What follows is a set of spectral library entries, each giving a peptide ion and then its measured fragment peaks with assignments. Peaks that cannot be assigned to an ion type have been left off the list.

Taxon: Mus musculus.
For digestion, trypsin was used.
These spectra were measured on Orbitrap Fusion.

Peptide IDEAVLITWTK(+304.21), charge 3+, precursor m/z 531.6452
159.092 98 imm(W)
229.119 26 b2
305.215 26 intact tag
316.115 70 int(DEA)
358.162 18 b3
415.184 48 int(DEAV)
429.200 25 b4
451.322 100 y1
528.268 28 b5
552.370 96 y2
738.453 30 y3
Posterior probability: 0.99

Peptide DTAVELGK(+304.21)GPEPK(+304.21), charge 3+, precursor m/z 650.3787
155.082 8 int(GP)
173.092 5 int(TA)
189.087 4 a2
199.072 44 b2-H2O
199.108 4 int(PE-CO)
217.082 7 b2
227.103 5 int(PE)
229.119 7 int(VE)
270.109 79 b3-H2O
272.162 5 int(TAV)
274.691 11 y2 2+
288.120 24 b3
300.157 5 int(AVE)
305.215 22 intact tag
359.193 7 a4
387.189 9 b4
451.322 15 y1
462.336 5 int(GK(+304.21)-CO)
490.332 17 int(GK(+304.21))
547.352 5 int(GK(+304.21)G)
548.375 100 y2
603.417 7 int(LGK(+304.21))
632.402 6 y6 2+
659.404 8 y3-H2O
660.913 17 y7 2+
717.455 9 y8 2+
732.460 7 int(ELGK(+304.21))
774.470 11 y4
781.975 7 y9 2+
831.493 15 y5
Posterior probability: 0.99

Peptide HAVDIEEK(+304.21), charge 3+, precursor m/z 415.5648
110.072 57 imm(H)
143.118 3 int(AV-CO)
171.113 2 int(AV)
181.109 42 a2
209.104 100 b2
226.164 4 y1 2+
281.681 2 y2-H2O 2+
286.141 7 int(AVD)
290.162 29 b3-H2O
305.215 21 intact tag
308.173 20 b3
405.189 8 b4-H2O
423.200 94 b4
451.321 53 y1
508.289 15 a5
536.284 12 b5
562.353 8 y2-H2O
580.364 15 y2
691.396 3 y3-H2O
Posterior probability: 0.99

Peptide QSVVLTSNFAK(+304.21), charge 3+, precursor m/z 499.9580
120.081 100 imm(F)
185.165 6 int(VL-CO)
187.109 4 int(SV)
197.129 3 int(LT-H2O)
198.088 13 b2-H2O
202.083 5 int(SN)
213.160 4 int(VL)
215.140 4 int(LT)
216.099 11 b2
268.166 4 int(SVV-H2O)
286.177 8 int(SVV)
297.157 19 b3-H2O
305.215 8 intact tag
315.167 8 b3
396.225 20 b4-H2O
397.209 14 b4-NH3
414.236 11 b4
451.322 87 y1
509.310 12 b5-H2O
510.292 4 b5-NH3
522.359 55 y2
527.321 4 b5
610.358 4 b6-H2O
669.428 8 y3
Posterior probability: 0.99

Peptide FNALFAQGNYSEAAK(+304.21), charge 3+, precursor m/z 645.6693
120.081 57 imm(F)
136.076 57 imm(Y)
172.072 9 int(GN)
185.129 6 int(AL)
186.088 12 int(NA)
189.087 9 int(SE-CO)
199.072 7 int(SE-H2O)
200.103 8 int(AQ)
217.082 12 int(SE)
219.113 5 int(FA)
245.093 13 b2-NH3
261.160 6 int(LF)
262.119 79 b2
299.172 9 int(NAL)
300.131 7 int(QGN)
305.215 11 intact tag
332.198 7 int(ALF)
333.156 60 b3
335.135 5 int(GNY)
347.173 5 int(FAQ)
404.194 5 int(FAQG)
418.246 6 a4
429.214 4 b4-NH3
446.241 9 b4
451.321 100 y1
522.359 86 y2
576.285 5 b5-NH3
593.396 54 y3
647.320 5 b6-NH3
664.344 4 b6
722.438 16 y4
809.471 17 y5
Posterior probability: 0.99